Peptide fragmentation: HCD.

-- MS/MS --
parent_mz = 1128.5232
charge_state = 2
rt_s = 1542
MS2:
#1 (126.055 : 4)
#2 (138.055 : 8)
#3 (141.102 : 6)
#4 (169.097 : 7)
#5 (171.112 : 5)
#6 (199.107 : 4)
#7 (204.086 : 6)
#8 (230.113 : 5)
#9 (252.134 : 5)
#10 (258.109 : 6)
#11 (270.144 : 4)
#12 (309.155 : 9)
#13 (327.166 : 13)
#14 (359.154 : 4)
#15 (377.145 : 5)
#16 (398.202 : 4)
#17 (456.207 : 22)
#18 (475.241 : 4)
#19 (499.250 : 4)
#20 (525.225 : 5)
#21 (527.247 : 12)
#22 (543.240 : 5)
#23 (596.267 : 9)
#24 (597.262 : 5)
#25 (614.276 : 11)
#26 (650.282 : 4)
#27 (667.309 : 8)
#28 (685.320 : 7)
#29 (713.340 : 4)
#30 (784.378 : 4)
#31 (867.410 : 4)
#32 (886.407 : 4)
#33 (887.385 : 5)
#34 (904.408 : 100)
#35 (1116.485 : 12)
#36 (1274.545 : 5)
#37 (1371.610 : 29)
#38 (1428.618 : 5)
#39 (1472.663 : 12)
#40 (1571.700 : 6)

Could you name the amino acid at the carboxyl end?
Residue: glycine (G).

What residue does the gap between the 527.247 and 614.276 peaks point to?
The peaks are 87.029 apart, matching serine (S) with residue mass 87.032.

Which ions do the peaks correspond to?
475.241: y4; 904.408: y8; 1116.485: y10 +PD; 1274.545: y12 +GT; 1371.610: y13 +P; 1472.663: y14 +T; 1571.700: y15 +V; 169.097: b2 +AP; 270.144: b3 +T; 398.202: b4 +Q; 527.247: b5 +E; 614.276: b6 +S; 685.320: b7 +A; 784.378: b8 +V; 886.407: y8-H2O; 887.385: y8-NH3; 252.134: b3-H2O; 596.267: b6-H2O; 667.309: b7-H2O; 867.410: b9-H2O; 141.102: a2; 499.250: a5; 171.112: internal AV; 199.107: internal PT; 230.113: internal TQ; 258.109: internal QE; 309.155: internal PTQ-H2O; 327.166: internal PTQ; 359.154: internal TQE; 456.207: internal PTQE; 543.240: internal PTQES

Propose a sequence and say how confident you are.
* APTQESAVTPGTPDPTC[Carbamidomethyl]AGRWG, 99%

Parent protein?
Tumor necrosis factor receptor superfamily member 13B (TNFRSF13B, O14836), residues 239 to 260.

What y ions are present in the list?
y4, y8, y10, y12, y13, y14 and y15.